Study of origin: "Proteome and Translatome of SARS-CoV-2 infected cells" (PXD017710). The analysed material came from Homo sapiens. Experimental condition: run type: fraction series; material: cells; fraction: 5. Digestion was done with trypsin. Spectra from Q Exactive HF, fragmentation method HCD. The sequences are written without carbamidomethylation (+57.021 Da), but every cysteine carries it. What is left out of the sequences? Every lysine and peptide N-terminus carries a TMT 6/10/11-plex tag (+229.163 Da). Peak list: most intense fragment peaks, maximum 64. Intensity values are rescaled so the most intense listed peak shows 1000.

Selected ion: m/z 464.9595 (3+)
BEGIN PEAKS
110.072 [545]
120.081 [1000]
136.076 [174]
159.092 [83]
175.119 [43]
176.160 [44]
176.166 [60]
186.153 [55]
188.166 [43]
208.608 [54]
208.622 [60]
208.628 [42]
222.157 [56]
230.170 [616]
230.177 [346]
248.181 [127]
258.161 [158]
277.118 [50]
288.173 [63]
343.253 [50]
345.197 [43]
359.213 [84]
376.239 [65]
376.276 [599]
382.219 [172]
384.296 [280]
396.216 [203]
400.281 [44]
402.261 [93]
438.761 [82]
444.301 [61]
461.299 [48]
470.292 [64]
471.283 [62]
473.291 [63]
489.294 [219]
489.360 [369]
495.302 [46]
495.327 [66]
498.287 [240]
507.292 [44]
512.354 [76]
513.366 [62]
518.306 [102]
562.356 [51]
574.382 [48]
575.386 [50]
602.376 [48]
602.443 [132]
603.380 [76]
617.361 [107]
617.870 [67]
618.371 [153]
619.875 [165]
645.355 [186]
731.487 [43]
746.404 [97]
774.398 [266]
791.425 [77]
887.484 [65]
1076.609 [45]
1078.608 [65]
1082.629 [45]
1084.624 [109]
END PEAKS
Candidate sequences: {"ERFELLK": "99%"}
Modifications: only the fixed ones | Bonds covered: 6 of 6 | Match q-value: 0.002 | Protein: RNA-binding protein 28 (RBM28, Q9NW13) | Organism: Homo sapiens | Precursor neutral mass: 1391.857 Da | Residues the ladder does not order: none
Fragment matches:
y1: 376.276
y2: 489.360
y3: 602.443
y4: 731.487
b1: 359.213
b2(2+): 258.161
b4: 791.425
b4(2+): 396.216
b2-NH3: 498.287
b3-NH3: 645.355
b4-NH3: 774.398
b5-NH3: 887.484
immonium F: 120.081
whole tag: 230.170